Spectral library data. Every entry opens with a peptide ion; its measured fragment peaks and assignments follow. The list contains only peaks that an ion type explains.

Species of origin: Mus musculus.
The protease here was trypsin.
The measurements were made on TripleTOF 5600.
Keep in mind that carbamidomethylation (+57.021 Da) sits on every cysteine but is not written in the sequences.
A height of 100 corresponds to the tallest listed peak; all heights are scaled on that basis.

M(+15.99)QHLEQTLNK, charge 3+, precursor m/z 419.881
m/z 110.071; intensity 53; annotation Imm-H
m/z 261.153; intensity 77; annotation y2+
m/z 349.158; intensity 100; annotation b3-CH4SO+
m/z 374.236; intensity 65; annotation y3+
m/z 413.156; intensity 46; annotation b3+
Match probability: 95%